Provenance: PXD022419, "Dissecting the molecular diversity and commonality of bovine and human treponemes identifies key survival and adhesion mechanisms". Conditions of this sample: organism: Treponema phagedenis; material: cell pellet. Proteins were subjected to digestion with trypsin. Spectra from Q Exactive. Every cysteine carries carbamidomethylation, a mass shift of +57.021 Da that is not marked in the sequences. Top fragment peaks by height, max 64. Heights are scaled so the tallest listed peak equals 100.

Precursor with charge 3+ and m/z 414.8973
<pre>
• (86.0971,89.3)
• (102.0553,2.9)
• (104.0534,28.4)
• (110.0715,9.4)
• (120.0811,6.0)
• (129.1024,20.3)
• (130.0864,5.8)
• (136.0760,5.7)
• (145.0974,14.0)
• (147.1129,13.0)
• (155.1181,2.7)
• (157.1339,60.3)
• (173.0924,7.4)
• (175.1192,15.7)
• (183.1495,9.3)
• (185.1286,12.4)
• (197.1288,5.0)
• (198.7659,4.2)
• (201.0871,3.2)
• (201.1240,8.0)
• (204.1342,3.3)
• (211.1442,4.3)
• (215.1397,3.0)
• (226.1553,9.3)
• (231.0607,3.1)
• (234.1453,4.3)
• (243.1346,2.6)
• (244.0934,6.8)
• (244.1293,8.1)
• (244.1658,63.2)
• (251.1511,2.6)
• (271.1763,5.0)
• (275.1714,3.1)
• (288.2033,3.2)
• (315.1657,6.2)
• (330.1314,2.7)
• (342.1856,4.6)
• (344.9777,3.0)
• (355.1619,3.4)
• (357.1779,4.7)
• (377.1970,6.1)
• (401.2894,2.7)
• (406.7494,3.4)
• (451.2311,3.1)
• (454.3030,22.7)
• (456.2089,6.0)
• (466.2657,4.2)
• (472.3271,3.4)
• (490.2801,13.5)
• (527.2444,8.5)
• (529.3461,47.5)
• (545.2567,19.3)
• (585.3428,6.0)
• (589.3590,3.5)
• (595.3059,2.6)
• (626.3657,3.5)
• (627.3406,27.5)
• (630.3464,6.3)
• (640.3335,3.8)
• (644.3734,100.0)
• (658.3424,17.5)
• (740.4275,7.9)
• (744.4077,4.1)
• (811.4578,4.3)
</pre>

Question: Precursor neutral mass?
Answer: M = (m/z − 1.00728) × 3 = 1241.670 Da.

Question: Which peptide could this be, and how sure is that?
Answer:
1. KDETAIMPIPK, firm

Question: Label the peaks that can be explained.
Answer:
- 86.10: Imm-L/I
- 102.06: Imm-E
- 104.05: Imm-M
- 129.10: y1-H2O
- 130.09: y1-NH3
- 147.11: y1
- 226.16: y2-H2O
- 244.13: b2
- 244.17: y2
- 342.19: int IMP
- 355.16: b3-H2O
- 454.30: y4
- 456.21: b4-H2O
- 527.24: b5-H2O
- 545.26: b5
- 585.34: y5
- 630.35: a6
- 640.33: b6-H2O
- 658.34: b6
Looks chimeric with: AIDGALIR, 2+, precursor 414.75. Ions: y1 175.12, b2 185.13, y2 288.20, b4 357.18, y3 401.29, y4 472.33, y5 529.35, y6 644.37